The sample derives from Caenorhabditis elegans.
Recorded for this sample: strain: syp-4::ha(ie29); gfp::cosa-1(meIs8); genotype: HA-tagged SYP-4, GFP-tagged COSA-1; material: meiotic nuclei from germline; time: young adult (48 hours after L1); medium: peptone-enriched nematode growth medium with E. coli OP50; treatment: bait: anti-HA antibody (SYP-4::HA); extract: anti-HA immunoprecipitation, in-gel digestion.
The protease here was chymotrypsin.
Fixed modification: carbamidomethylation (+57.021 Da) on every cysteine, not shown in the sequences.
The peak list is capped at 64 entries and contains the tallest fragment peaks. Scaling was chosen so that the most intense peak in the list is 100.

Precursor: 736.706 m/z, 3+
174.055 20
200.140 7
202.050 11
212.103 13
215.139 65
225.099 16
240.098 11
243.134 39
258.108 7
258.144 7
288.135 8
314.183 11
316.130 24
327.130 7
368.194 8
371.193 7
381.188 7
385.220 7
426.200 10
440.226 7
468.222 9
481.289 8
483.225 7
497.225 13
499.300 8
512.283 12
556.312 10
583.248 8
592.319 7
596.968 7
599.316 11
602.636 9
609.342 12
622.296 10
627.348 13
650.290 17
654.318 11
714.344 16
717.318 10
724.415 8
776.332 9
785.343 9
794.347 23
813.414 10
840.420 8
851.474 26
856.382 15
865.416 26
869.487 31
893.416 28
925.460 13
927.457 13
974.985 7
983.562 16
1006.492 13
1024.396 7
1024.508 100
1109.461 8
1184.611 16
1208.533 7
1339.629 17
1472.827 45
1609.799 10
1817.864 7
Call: LEQGKAKNPW[+31.9898]PNVDSHSGVL
Reliability: 90%
Alternatives: -
Backbone bonds with an ion: 11 of 19
Protein match: Probable citrate synthase, mitochondrial (cts-1, P34575)
Residues: 391-410
Taxon: Caenorhabditis elegans
Precursor neutral mass: 2207.096 Da
Matched peaks:
200.140 → KA internal
212.103 → NP internal
215.139 → a_2
225.099 → SH internal
240.098 → EQ-H2O internal
243.134 → b_2
258.108 → EQ internal
288.135 → PW[+31.9898]-CO internal
314.183 → QGK internal
316.130 → PW[+31.9898] internal
371.193 → b_3
381.188 → HSGV internal
385.220 → QGKA internal
426.200 → PNVD internal
512.283 → y_5
556.312 → b_5
599.316 → y_6
609.342 → b_6-H2O
627.348 → b_6
650.290 → PNVDSH internal
714.344 → y_7
813.414 → y_8
851.474 → b_8-H2O
869.487 → b_8
927.457 → y_9
974.985 → y_18-NH3++
1006.492 → y_10-H2O
1024.508 → y_10
1184.611 → b_10
1339.629 → y_12
1609.799 → b_14